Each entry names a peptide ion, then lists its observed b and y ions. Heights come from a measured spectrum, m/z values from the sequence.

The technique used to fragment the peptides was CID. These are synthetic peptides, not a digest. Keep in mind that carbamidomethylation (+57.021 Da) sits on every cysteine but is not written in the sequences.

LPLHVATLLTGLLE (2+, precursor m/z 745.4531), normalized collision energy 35
    m_z 261.145; y 24; ion y(2)+
    m_z 324.228; y 3; ion b(3)+
    m_z 374.229; y 6; ion y(3)+
    m_z 431.250; y 3; ion y(4)+
    m_z 461.287; y 3; ion b(4)+
    m_z 530.332; y 2; ion b(10)++
    m_z 532.298; y 16; ion y(5)+
    m_z 558.842; y 43; ion b(11)++
    m_z 560.355; y 3; ion b(5)+
    m_z 615.384; y 76; ion b(12)++
    m_z 631.393; y 10; ion b(6)+
    m_z 640.385; y 1; ion y(12)++
    m_z 645.382; y 20; ion y(6)+
    m_z 671.926; y 100; ion b(13)++
    m_z 688.911; y 13; ion y(13)++
    m_z 732.440; y 6; ion b(7)+
    m_z 845.524; y 21; ion b(8)+
    m_z 859.513; y 3; ion y(8)+
    m_z 930.551; y 1; ion y(9)+
    m_z 958.608; y 37; ion b(9)+
    m_z 1029.619; y 10; ion y(10)+
    m_z 1059.656; y 14; ion b(10)+
    m_z 1116.678; y 34; ion b(11)+
    m_z 1166.678; y 1; ion y(11)+
    m_z 1229.762; y 55; ion b(12)+
    m_z 1342.846; y 5; ion b(13)+
    m_z 1376.815; y 1; ion y(13)+

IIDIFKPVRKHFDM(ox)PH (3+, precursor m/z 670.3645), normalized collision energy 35
    m_z 227.175; y 8; ion b(2)+
    m_z 253.130; y 19; ion y(2)+
    m_z 258.100; y 1; ion y(4)++
    m_z 342.202; y 17; ion b(3)+
    m_z 400.163; y 9; ion y(6)++
    m_z 400.165; y 9; ion y(3)+
    m_z 414.255; y 1; ion b(7)++
    m_z 455.286; y 10; ion b(4)+
    m_z 464.211; y 3; ion y(7)++
    m_z 515.192; y 2; ion y(4)+
    m_z 542.261; y 7; ion y(8)++
    m_z 591.795; y 7; ion y(9)++
    m_z 602.355; y 11; ion b(5)+
    m_z 605.887; y 21; ion b(10)++
    m_z 640.322; y 49; ion y(10)++
    m_z 662.260; y 67; ion y(5)+
    m_z 674.417; y 2; ion b(11)++
    m_z 704.369; y 21; ion y(11)++
    m_z 730.450; y 4; ion b(6)+
    m_z 747.951; y 10; ion b(12)++
    m_z 777.904; y 50; ion y(12)++
    m_z 799.319; y 7; ion y(6)+
    m_z 805.464; y 40; ion b(13)++
    m_z 834.446; y 20; ion y(13)++
    m_z 878.982; y 15; ion b(14)++
    m_z 891.959; y 100; ion y(14)++
    m_z 926.571; y 3; ion b(8)+
    m_z 927.508; y 27; ion b(15)++
    m_z 948.501; y 7; ion y(15)++
    m_z 1082.672; y 1; ion b(9)+
    m_z 1083.515; y 1; ion y(8)+
    m_z 1182.584; y 1; ion y(9)+
    m_z 1210.767; y 1; ion b(10)+
    m_z 1279.636; y 1; ion y(10)+
    m_z 1347.826; y 1; ion b(11)+
    m_z 1407.731; y 3; ion y(11)+

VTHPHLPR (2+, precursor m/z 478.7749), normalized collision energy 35
    m_z 175.119; y 1; ion y(1)+
    m_z 201.123; y 1; ion b(2)+
    m_z 218.121; y 1; ion b(4)++
    m_z 261.661; y 1; ion y(4)++
    m_z 272.172; y 7; ion y(2)+
    m_z 310.187; y 7; ion y(5)++
    m_z 338.182; y 33; ion b(3)+
    m_z 343.193; y 1; ion b(6)++
    m_z 378.717; y 52; ion y(6)++
    m_z 385.256; y 7; ion y(3)+
    m_z 391.719; y 2; ion b(7)++
    m_z 429.241; y 9; ion y(7)++
    m_z 435.235; y 2; ion b(4)+
    m_z 522.315; y 11; ion y(4)+
    m_z 572.294; y 3; ion b(5)+
    m_z 619.367; y 100; ion y(5)+
    m_z 685.378; y 7; ion b(6)+
    m_z 756.426; y 6; ion y(6)+
    m_z 782.431; y 1; ion b(7)+
    m_z 857.474; y 1; ion y(7)+

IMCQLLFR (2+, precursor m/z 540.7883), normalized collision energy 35
    m_z 175.119; y 4; ion y(1)+
    m_z 245.132; y 14; ion b(2)+
    m_z 274.681; y 1; ion y(4)++
    m_z 322.187; y 40; ion y(2)+
    m_z 405.162; y 11; ion b(3)+
    m_z 418.726; y 48; ion y(6)++
    m_z 435.271; y 22; ion y(3)+
    m_z 484.246; y 23; ion y(7)++
    m_z 533.221; y 5; ion b(4)+
    m_z 548.355; y 12; ion y(4)+
    m_z 646.305; y 13; ion b(5)+
    m_z 676.414; y 21; ion y(5)+
    m_z 759.389; y 24; ion b(6)+
    m_z 836.445; y 100; ion y(6)+
    m_z 906.458; y 9; ion b(7)+
    m_z 967.485; y 8; ion y(7)+